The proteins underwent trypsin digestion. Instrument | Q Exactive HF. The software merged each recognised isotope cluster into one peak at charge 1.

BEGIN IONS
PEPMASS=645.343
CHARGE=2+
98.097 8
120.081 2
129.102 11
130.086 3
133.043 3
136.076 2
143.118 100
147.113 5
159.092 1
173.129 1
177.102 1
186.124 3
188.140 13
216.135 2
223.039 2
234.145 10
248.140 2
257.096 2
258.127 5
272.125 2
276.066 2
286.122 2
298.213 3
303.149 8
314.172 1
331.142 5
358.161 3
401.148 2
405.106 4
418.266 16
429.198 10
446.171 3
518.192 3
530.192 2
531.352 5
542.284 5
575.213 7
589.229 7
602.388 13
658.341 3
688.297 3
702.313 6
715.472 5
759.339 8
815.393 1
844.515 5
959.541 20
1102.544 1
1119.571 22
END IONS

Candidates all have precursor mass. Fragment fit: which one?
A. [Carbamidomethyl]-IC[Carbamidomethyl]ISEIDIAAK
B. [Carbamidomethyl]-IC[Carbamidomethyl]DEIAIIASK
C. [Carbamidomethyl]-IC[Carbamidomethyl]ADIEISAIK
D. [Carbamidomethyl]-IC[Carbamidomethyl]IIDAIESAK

(B)
Count the b and y ions that match: 4 for A, 14 for B, 7 for C and 4 for D.

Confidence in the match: good
Peak annotations:
m/z 129.102: y1-H2O
m/z 130.086: y1-NH3
m/z 133.043: imm. C(cam)
m/z 143.118: a1
m/z 147.113: y1
m/z 216.135: y2-H2O
m/z 234.145: y2
m/z 276.066: internal C[Carbamidomethyl]D
m/z 298.213: internal IAI
m/z 303.149: a2
m/z 314.172: internal EIA
m/z 331.142: b2
m/z 358.161: internal DEI
m/z 405.106: internal C[Carbamidomethyl]DE
m/z 418.266: y4
m/z 429.198: internal DEIA
m/z 446.171: b3
m/z 518.192: internal C[Carbamidomethyl]DEI
m/z 531.352: y5
m/z 575.213: b4
m/z 602.388: y6
m/z 688.297: b5
m/z 715.472: y7
m/z 759.339: b6
m/z 844.515: y8
m/z 959.541: y9
m/z 1102.544: y10-NH3
m/z 1119.571: y10